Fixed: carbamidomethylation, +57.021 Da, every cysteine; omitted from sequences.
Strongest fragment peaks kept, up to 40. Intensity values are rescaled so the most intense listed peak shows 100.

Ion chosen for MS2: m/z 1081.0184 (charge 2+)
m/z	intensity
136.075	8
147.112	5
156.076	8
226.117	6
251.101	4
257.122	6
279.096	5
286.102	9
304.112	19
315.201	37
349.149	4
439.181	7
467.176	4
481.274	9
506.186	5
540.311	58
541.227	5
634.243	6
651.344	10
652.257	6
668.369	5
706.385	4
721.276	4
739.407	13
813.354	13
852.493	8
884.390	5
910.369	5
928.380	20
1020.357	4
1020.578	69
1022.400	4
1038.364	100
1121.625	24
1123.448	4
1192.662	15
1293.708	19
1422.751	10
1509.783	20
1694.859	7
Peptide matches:
  TSDYGQSETATPALAQPQPAK: 0.99
Modified residues: none; Monoisotopic mass: 2160.0335 Da; Bond coverage: 14 of 20; Order taken from the database: T1-D3, G5-Q6, P12-A13, P17-Q18, P19-A20
Labelled peaks:
- 136.075: imm(Y)
- 147.112: y(1)
- 226.117: internal-QP
- 251.101: internal-DY-CO
- 279.096: internal-DY
- 286.102: b(3)-H2O
- 304.112: b(3)
- 315.201: y(3)
- 349.149: internal-YGQ
- 439.181: a(4)
- 467.176: b(4)
- 481.274: internal-PALAQ
- 506.186: b(5)-H2O
- 540.311: y(5)
- 634.243: b(6)-H2O
- 651.344: y(6)-NH3
- 652.257: b(6)
- 668.369: y(6)
- 721.276: b(7)-H2O
- 739.407: y(7)
- 852.493: y(8)
- 1020.578: y(10)
- 1022.400: b(10)-H2O
- 1121.625: y(11)
- 1123.448: b(11)-H2O
- 1192.662: y(12)
- 1293.708: y(13)
- 1422.751: y(14)
- 1509.783: y(15)
- 1694.859: y(17)

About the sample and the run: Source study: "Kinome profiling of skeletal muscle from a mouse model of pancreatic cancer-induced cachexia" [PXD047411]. The sample originates from Mus musculus. Sample conditions: strain: C57BL/6J; material: quadriceps muscle; extract: multiplexed kinase inhibitor bead enrichment. Protease: trypsin. Fragmentation by HCD; spectra measured on Q Exactive HF.